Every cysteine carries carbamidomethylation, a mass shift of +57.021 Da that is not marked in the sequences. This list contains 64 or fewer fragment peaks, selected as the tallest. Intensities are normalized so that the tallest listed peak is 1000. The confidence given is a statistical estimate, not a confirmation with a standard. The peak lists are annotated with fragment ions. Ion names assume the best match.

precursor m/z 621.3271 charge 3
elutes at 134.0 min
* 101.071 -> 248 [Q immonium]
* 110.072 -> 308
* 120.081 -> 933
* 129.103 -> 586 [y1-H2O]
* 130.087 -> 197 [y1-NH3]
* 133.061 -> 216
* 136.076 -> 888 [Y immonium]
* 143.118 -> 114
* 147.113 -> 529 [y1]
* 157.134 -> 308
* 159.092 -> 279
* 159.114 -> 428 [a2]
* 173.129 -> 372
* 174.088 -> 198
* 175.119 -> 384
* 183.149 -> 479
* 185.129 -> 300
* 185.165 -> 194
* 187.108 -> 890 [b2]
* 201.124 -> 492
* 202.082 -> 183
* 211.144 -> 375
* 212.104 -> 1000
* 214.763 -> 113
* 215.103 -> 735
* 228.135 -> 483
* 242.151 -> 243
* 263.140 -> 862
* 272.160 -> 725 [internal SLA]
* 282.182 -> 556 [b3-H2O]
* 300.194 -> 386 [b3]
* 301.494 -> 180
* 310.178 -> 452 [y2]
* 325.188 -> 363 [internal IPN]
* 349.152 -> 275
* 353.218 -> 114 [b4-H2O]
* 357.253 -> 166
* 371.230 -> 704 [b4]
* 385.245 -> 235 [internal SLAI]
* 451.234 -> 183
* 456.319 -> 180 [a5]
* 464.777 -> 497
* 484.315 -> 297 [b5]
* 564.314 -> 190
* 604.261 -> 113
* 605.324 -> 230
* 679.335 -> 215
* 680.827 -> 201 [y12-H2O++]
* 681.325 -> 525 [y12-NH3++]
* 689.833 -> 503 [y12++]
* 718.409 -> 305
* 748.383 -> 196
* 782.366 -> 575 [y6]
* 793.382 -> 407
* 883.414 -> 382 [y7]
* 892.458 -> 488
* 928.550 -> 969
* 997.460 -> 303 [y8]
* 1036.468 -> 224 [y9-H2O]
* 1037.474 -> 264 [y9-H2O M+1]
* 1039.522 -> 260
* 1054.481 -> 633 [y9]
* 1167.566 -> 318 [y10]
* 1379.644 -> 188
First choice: VSLAIPNLGNTSQQEYK
Estimated confidence: 0.99
Molecular formula: C81H132N22O28
Calculated mass: 1860.9581 Da
Cleavages seen: 11 of 16
Observed mass: 1860.959 Da

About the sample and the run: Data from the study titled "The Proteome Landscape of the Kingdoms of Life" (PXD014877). Conditions of this sample: organism: Gallus gallus; fraction: high-pH fraction 7. The sample was digested using trypsin. Instrument: Q Exactive; fragmentation: HCD.